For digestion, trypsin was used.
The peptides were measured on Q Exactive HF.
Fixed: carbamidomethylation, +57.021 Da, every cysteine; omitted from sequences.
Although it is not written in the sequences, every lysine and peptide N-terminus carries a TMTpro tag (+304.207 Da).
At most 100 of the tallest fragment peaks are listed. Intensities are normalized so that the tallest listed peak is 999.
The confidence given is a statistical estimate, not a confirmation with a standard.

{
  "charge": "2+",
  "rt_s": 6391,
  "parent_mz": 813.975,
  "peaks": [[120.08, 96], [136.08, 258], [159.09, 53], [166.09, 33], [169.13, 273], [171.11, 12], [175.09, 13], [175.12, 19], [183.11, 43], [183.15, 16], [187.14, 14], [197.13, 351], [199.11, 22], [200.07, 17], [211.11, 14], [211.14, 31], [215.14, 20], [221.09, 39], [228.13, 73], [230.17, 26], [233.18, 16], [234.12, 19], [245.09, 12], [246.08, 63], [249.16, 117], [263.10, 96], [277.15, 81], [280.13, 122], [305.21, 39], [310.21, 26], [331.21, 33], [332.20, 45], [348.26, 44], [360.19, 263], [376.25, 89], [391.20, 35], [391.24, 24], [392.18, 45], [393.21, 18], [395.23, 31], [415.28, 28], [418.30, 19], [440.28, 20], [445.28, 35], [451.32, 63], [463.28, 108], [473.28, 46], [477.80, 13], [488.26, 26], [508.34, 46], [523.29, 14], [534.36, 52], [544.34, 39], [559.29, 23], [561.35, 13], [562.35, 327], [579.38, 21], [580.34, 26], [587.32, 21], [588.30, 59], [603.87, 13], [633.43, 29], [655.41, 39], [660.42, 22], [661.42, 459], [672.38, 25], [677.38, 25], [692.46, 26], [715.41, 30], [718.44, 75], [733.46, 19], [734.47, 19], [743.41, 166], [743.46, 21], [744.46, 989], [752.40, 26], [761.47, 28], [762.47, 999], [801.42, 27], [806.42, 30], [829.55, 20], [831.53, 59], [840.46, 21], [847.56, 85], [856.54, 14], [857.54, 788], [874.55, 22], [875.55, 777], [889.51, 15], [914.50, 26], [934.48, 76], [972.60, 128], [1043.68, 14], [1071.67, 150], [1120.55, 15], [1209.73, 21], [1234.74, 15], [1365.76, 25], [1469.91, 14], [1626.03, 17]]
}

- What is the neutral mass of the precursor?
  1625.935 Da, where the mass equals 2 times (m/z − 1.00728).

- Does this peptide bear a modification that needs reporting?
  No modifications to list.

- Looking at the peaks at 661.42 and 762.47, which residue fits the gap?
  The interval measures 101.05 and matches threonine (T), residue mass 101.05.

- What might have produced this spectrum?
  ASVVTLPVYLNF (0.99)

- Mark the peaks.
  imm F 120.08; imm Y 136.08; y1 166.09; int(PV-CO) 169.13; int(LP-CO) 183.15; int(TL-CO) 187.14; int(PV) 197.13; int(LP) 211.14; int(TL) 215.14; int(LN) 228.13; int(YL-CO) 249.16; y2-NH3 263.10; int(YL) 277.15; y2 280.13; tag ion 305.21; int(LPV) 310.21; a1 348.26; int(PVY) 360.19; b1 376.25; int(YLN) 391.20; y3 393.21; b2 463.28; int(LPVY) 473.28; a3 534.36; b3-H2O 544.34; b3 562.35; int(PVYLN) 587.32; a4 633.43; b4 661.42; a5 734.47; b5-H2O 744.46; y6 752.40; b5 762.47; a6 847.56; b6-H2O 857.54; b6 875.55; b7 972.60; a8 1043.68; b8 1071.67; b9 1234.74

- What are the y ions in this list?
  y1, y2, y3 and y6.